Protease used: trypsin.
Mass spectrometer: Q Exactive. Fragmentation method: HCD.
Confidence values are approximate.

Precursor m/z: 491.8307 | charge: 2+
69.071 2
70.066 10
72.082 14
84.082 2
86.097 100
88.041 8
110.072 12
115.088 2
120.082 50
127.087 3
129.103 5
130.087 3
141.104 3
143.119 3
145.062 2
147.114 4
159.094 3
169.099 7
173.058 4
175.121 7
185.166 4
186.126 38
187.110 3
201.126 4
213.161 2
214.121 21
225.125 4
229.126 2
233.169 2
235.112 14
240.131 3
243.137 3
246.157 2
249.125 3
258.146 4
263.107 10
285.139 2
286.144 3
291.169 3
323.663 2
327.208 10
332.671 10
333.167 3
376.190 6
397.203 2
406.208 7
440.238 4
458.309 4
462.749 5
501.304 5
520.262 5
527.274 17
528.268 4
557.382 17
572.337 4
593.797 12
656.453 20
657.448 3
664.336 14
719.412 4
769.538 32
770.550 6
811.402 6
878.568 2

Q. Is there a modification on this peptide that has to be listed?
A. Negative.

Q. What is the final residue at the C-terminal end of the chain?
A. Arginine (R).

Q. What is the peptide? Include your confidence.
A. NVLVVVLAR
Confidence: confident
Could also be: none in contention

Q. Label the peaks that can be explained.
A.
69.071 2 unassigned
70.066 10 unassigned
72.082 14 V immonium
84.082 2 unassigned
86.097 100 L/I immonium
88.041 8 unassigned
110.072 12 unassigned
115.088 2 unassigned
120.082 50 unassigned
127.087 3 unassigned
129.103 5 unassigned
130.087 3 unassigned
141.104 3 unassigned
143.119 3 unassigned
145.062 2 unassigned
147.114 4 unassigned
159.094 3 unassigned
169.099 7 unassigned
173.058 4 unassigned
175.121 7 y1
185.166 4 internal VL-CO
186.126 38 a2
187.110 3 unassigned
201.126 4 unassigned
213.161 2 internal VL
214.121 21 b2
225.125 4 unassigned
229.126 2 unassigned
233.169 2 unassigned
235.112 14 unassigned
240.131 3 unassigned
243.137 3 unassigned
246.157 2 y2
249.125 3 unassigned
258.146 4 unassigned
263.107 10 unassigned
285.139 2 unassigned
286.144 3 unassigned
291.169 3 unassigned
323.663 2 unassigned
327.208 10 b3
332.671 10 unassigned
333.167 3 unassigned
376.190 6 unassigned
397.203 2 unassigned
406.208 7 unassigned
440.238 4 unassigned
458.309 4 y4
462.749 5 unassigned
501.304 5 unassigned
520.262 5 unassigned
527.274 17 unassigned
528.268 4 unassigned
557.382 17 y5
572.337 4 unassigned
593.797 12 unassigned
656.453 20 y6
657.448 3 unassigned
664.336 14 unassigned
719.412 4 unassigned
769.538 32 y7
770.550 6 unassigned
811.402 6 unassigned
878.568 2 unassigned

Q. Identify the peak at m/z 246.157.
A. The annotation at m/z 246.157 is y2, which stands for the last 2 residues (AR), charge 1+.

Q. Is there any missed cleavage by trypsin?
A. The peptide contains none.